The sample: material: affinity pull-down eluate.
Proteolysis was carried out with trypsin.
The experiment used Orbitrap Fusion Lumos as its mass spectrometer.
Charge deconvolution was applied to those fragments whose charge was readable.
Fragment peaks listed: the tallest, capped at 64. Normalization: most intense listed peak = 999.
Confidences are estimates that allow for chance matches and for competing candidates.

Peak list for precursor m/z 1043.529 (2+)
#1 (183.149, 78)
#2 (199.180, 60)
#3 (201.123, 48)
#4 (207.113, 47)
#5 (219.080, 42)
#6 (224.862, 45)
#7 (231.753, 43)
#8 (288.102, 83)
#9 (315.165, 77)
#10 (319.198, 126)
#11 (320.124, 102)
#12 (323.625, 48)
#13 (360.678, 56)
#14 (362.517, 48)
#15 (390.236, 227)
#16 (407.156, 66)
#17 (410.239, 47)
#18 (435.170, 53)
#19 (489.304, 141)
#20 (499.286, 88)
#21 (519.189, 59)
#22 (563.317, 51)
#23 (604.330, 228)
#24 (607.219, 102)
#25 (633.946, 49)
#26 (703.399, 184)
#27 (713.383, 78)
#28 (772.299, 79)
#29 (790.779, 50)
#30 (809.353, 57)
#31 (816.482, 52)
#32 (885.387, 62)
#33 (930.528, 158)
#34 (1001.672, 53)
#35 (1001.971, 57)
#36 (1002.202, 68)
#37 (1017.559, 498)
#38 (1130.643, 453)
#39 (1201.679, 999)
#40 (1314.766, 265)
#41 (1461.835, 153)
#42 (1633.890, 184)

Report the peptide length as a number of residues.
Number of residues: 20.

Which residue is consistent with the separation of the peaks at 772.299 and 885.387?
Observed difference: 113.088. Matching residue: leucine or isoleucine (L/I). Residue mass: 113.084.

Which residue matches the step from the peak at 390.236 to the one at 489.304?
Peak-to-peak difference 99.068; matches valine (V), residue mass 99.068.

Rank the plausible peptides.
MSSFGDFIALSNIVDVATAK
Reliability: 99%

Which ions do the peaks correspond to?
y3	319.20
y4	390.24
y5	489.30
y6	604.33
y7	703.40
y8	816.48
y9	930.53
y10	1017.56
y11	1130.64
y12	1201.68
y13	1314.77
y14	1461.84
y16	1633.89
b2	219.08
b7	772.30
b8	885.39
y2-NH3	201.12
b3-H2O	288.10
b4-H2O	435.17
b6-H2O	607.22
internal LSN	315.17
internal FGD	320.12
internal SFGD	407.16